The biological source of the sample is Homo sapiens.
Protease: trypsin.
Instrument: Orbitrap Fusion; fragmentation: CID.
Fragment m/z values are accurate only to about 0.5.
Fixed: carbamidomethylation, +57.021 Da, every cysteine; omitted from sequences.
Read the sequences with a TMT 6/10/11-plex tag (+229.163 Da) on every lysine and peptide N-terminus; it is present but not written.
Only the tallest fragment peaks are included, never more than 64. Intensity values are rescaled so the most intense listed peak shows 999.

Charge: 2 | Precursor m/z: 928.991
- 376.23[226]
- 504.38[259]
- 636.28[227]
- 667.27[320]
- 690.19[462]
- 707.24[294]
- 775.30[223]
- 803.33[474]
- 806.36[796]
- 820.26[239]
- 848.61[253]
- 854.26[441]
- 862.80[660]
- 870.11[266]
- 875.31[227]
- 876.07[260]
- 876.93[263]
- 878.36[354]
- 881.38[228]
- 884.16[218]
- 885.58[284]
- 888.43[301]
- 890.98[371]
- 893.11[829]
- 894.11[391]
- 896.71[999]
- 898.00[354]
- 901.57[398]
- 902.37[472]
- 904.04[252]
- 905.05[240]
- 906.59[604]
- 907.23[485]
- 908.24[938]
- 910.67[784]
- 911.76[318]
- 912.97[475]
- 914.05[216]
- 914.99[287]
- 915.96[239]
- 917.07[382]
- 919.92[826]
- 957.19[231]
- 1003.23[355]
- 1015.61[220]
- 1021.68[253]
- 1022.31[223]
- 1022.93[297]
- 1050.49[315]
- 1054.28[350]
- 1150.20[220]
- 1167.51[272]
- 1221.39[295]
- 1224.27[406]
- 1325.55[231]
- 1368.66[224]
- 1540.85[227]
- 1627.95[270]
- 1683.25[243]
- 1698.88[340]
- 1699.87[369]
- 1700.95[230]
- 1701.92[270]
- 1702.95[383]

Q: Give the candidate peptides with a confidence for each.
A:
1. SGGTTGIEAFAFGSGLR [confident, 99%]

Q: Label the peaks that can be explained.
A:
y6: 636.28
b6: 690.19
y7: 707.24
a7: 775.30
b7: 803.33
y8: 854.26
p-H2O++: 919.92
b9: 1003.23
y10: 1054.28
y11: 1167.51
b11: 1221.39
y12: 1224.27
y13: 1325.55
b12: 1368.66

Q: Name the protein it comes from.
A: Histone-lysine N-methyltransferase SETD1A (SETD1A, O15047), residues 869 to 885.

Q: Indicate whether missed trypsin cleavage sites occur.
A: Zero missed sites.